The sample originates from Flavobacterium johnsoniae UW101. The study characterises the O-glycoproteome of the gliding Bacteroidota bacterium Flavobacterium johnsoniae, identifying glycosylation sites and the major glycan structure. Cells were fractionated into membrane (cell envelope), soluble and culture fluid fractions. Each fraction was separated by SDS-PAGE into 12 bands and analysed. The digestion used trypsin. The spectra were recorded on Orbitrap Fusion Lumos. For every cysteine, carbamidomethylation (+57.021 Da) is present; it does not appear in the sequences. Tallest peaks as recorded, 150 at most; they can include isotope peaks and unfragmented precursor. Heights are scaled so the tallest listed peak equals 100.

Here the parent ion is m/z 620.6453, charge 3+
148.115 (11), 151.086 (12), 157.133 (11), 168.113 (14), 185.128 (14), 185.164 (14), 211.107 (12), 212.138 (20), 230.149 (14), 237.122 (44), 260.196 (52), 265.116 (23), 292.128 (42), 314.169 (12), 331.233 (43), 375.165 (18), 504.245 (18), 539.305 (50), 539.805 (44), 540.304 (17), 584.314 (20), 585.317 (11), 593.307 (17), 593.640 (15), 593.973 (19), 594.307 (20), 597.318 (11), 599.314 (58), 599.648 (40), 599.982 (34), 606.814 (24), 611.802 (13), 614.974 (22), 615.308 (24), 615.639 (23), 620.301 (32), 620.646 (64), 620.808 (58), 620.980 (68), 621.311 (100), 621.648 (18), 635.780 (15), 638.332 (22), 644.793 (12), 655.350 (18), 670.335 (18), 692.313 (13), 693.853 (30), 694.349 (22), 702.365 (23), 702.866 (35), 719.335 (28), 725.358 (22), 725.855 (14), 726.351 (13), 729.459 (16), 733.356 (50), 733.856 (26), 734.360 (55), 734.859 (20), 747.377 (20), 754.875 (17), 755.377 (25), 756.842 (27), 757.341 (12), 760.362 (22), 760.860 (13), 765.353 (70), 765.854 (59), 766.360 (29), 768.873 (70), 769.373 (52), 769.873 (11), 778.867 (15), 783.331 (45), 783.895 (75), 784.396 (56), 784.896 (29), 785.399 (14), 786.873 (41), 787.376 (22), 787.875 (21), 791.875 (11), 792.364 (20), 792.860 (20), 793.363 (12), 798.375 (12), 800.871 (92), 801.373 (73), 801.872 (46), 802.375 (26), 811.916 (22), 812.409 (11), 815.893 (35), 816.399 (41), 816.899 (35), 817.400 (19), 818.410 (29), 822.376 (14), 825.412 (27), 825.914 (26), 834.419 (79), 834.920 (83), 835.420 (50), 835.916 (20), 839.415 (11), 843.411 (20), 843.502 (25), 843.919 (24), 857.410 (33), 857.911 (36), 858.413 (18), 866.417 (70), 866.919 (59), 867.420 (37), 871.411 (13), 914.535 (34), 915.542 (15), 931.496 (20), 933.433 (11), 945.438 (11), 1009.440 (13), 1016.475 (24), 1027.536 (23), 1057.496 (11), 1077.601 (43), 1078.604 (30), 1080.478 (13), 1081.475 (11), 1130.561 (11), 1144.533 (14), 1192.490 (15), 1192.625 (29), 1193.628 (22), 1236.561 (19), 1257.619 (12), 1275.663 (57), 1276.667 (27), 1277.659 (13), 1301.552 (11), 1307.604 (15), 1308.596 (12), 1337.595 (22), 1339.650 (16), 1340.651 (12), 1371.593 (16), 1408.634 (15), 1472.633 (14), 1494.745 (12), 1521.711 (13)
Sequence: KTYQM[Oxidation]DYANRIEAIK
Conf.: secure
Modified residues: oxidation on M5 | Mass error: -5.7 ppm | Explained intensity: 64% | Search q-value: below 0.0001 | Source protein: Delta-aminolevulinic acid dehydratase (Fjoh_0957, A5FLC6) | Residues: 225-239 | Taxon: Flavobacterium johnsoniae
Assigned peaks:
ion	m/z
b_2-H2O	212.138
b_2	230.149
y_2	260.196
int. IEA	314.169
y_3	331.233
b_4-NH3	504.245
y_9++	539.305
y_9++ M+1	539.805
y_9++ M+2	540.304
precursor-CH4SO+++	599.314
precursor-CH4SO+++ M+1	599.648
precursor-CH4SO+++ M+2	599.982
precursor-NH3+++	614.974
precursor-NH3+++ M+1	615.308
precursor-NH3+++ M+2	615.639
precursor+++	620.646
precursor+++ M+1	620.980
precursor+++ M+2	621.311
precursor+++ M+3	621.648
b_10-NH3++	635.780
y_11-CH4SO++	638.332
y_11++	670.335
b_11-NH3++	692.313
y_12-CH4SO++	702.365
y_12-CH4SO++ M+1	702.866
b_6-CH4SO	719.335
y_12-H2O++	725.358
y_12-H2O++ M+1	725.855
y_12-H2O++ M+2	726.351
y_6	729.459
y_12++	734.360
y_12++ M+1	734.859
b_12-NH3++	756.842
b_12-NH3++ M+1	757.341
b_12++	765.353
b_12++ M+1	765.854
b_12++ M+2	766.360
b_6	783.331
y_13-CH4SO++	783.895
y_13-CH4SO++ M+1	784.396
y_13-CH4SO++ M+2	784.896
y_13-CH4SO++ M+3	785.399
b_13-NH3++	792.364
b_13-NH3++ M+1	792.860
b_13-NH3++ M+2	793.363
b_13++	800.871
b_13++ M+1	801.373
b_13++ M+2	801.872
b_13++ M+3	802.375
y_13++	815.893
y_13++ M+1	816.399
y_13++ M+2	816.899
y_13++ M+3	817.400
y_14-CH4SO++	834.419
y_14-CH4SO++ M+1	834.920
y_14-CH4SO++ M+2	835.420
y_14-CH4SO++ M+3	835.916
y_7	843.502
b_14++	857.410
b_14++ M+1	857.911
b_14++ M+2	858.413
y_14++	866.417
y_14++ M+1	866.919
y_14++ M+2	867.420
y_8	914.535
y_8 M+1	915.542
y_9	1077.601
y_9 M+1	1078.604
y_10	1192.625
y_10 M+1	1193.628
y_11-CH4SO	1275.663
y_11-CH4SO M+1	1276.667
y_11	1339.650
y_11 M+1	1340.651